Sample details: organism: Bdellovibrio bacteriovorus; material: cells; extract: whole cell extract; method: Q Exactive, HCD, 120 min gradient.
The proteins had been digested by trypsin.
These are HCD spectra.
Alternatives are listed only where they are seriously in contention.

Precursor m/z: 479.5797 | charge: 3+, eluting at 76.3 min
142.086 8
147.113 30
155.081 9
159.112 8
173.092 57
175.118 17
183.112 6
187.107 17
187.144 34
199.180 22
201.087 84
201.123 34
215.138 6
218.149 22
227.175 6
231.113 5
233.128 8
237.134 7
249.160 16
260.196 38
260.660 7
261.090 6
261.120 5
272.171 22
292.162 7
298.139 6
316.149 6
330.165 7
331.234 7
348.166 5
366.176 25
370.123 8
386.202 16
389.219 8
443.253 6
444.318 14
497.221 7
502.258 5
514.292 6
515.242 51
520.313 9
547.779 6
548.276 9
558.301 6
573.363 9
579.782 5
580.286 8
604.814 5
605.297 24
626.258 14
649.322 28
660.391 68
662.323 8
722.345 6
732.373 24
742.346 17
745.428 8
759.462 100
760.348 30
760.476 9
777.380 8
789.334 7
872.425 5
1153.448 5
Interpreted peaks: 260.196 [y2]; 520.313 [y4]; 260.660 [y4++]; 604.814 [y9++]; 366.176 [b3]; 497.221 [b4]; 626.258 [b5]; 789.334 [b6]; 348.166 [b3-H2O]; 201.123 [a2]
Rank 1: DLHMEYKPYKI [90%]
Molecular formula: C67H101N15O18S | Calculated mass: 1435.7170 Da | Share of listed intensity explained: 14% | Bonds covered: 7 of 10 | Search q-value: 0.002 | Source protein: Alanine dehydrogenase (B9G79_06870, A0A1Z3N754) | Protein positions: 358-368 | Species: Bdellovibrio bacteriovorus | Stretches of unproven order: D1-L2, P8-Y9, K10-I11